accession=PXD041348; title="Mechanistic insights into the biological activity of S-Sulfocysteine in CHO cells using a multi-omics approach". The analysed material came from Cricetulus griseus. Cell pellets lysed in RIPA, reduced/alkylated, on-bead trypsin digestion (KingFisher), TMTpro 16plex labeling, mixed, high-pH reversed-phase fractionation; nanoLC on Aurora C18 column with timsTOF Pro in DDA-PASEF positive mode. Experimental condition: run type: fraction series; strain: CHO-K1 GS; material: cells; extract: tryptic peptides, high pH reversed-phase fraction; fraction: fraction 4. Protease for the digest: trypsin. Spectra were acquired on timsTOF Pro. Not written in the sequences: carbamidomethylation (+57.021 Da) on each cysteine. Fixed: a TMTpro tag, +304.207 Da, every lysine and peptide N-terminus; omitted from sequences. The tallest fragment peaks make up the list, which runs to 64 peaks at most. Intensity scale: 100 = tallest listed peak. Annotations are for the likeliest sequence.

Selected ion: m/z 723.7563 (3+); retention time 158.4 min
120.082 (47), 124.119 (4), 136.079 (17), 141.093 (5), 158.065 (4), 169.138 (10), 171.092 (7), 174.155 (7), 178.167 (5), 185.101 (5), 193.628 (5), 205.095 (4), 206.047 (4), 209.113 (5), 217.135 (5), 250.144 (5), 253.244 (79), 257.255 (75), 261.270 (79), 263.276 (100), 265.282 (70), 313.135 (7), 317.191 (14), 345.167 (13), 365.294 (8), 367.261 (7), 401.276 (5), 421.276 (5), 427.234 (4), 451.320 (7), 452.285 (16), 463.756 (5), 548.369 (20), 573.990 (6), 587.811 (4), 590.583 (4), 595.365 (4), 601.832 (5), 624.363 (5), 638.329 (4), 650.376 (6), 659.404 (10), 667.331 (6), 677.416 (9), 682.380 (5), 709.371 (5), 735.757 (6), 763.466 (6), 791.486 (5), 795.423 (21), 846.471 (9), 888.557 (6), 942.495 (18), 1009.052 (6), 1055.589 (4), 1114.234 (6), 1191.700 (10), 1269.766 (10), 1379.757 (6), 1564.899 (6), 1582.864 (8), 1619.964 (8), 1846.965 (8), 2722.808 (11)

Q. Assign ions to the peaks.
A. 120.082 (immonium F); 451.320 (y1+); 452.285 (b1+); 548.369 (y2+); 624.363 (b3+); 659.404 (y3-H2O+); 677.416 (y3+); 795.423 (b5+); 942.495 (b6+); 1055.589 (b7+); 1379.757 (b10+)

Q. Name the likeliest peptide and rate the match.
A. FTAGNFLINPLEPK 0.99

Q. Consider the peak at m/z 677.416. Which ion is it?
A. It is y3+ at m/z 677.416: the last 3 residues (EPK), charge 1+.